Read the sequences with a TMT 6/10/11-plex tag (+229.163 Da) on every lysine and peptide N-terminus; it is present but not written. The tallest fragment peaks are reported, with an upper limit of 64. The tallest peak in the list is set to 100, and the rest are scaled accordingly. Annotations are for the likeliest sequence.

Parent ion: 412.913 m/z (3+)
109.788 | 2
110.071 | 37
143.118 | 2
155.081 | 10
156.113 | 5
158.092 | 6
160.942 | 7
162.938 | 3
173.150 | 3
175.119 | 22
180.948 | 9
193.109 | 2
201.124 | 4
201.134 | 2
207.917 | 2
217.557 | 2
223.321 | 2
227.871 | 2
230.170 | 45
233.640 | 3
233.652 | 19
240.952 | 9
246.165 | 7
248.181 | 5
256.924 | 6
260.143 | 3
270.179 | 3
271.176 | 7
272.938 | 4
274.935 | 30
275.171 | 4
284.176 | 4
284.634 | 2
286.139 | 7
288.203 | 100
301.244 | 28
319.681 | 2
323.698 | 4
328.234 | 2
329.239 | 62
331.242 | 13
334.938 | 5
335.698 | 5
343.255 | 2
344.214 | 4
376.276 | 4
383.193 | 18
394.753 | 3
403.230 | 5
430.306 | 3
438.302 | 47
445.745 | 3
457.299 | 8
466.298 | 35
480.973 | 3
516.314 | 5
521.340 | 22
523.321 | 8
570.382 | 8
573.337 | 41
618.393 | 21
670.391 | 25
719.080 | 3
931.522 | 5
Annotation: 175.119 y1 +R; 288.203 y2 +L; 403.230 y3 +D; 516.314 y4 +L; 573.337 y5 +G; 670.391 y6 +P; 335.698 y6²⁺; 329.239 b1 +V; 466.298 b2 +H; 233.652 b2²⁺; 284.176 b3²⁺ +T; 158.092 y1-NH3; 271.176 y2-NH3; 445.745 y8-H2O²⁺; 275.171 b3-H2O²⁺; 323.698 b4-H2O²⁺; 931.522 b7-H2O; 301.244 a1; 438.302 a2; 155.081 int PG; 286.139 int GLD; 383.193 int PGLD; 110.071 Imm-H; 230.170 whole tag
Proposed sequence: VHTPGLDLR
Posterior probability: 99%
Mods: only the fixed ones; Chemical formula: C52[13C]4H94N15[15N]O15; Backbone bonds with an ion: 8 of 8; Source protein: AHNAK nucleoprotein (AHNAK, A0A8C0MJ24); Taxon: Canis lupus; Precursor neutral mass: 1235.717 Da; Order not fixed by the main ion series: none

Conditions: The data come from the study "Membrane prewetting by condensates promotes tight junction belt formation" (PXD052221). The material is from Canis lupus familiaris. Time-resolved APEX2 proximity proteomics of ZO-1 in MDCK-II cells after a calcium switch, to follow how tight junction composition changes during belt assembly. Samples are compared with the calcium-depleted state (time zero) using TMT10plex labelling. The sample: strain: MDCK-II. The sample was digested using trypsin. Instrument: Orbitrap Fusion Lumos.